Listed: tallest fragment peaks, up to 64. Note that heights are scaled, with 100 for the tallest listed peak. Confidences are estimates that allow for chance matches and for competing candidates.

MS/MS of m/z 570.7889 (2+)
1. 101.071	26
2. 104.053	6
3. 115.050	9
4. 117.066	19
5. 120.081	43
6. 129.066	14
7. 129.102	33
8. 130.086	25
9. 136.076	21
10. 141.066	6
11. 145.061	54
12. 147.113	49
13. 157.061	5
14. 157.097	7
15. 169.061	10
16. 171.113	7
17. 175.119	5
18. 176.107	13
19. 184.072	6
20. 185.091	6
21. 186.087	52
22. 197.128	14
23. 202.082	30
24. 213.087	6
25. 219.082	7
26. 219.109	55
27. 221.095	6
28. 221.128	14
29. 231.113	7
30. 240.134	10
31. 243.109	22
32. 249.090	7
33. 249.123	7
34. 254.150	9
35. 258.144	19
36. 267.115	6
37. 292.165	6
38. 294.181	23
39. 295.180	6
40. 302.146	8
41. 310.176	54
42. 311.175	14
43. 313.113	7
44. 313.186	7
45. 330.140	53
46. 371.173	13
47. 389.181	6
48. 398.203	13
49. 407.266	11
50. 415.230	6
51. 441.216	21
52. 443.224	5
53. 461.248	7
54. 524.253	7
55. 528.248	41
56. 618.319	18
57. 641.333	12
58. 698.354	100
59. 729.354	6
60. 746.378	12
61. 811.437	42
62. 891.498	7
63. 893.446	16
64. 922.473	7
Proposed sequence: SGGQIGLSMYK
Est. probability: 99%
Next best: none found
Modifications: none
Explained intensity: 66%
Bond coverage: 9 of 10
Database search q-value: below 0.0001
Neutral mass: 1139.563 Da
Residues the ladder does not order: S1-G2
Peak annotations:
698.354,y6
145.061,b2
310.176,y2
330.140,b4
186.087,GQ internal
147.113,y1
811.437,y7
528.248,y4
129.102,y1-H2O
202.082,b3
101.071,immonium Q
130.086,y1-NH3
243.109,GGQ internal
441.216,y3
136.076,immonium Y
258.144,GLS internal
117.066,a2
641.333,y5
240.134,GLS-H2O internal
115.050,GG internal
302.146,a4
461.248,y8-H2O²⁺
171.113,IG internal
922.473,y8-NH3
219.082,SM internal
313.113,b4-NH3
292.165,y2-H2O
415.230,a5
184.072,b3-H2O
104.053,immonium M
443.224,b5

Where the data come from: Material from Drosophila melanogaster was analysed. Proteins were digested with trypsin. Mass spectrometer: Q Exactive. Fragmentation method: HCD.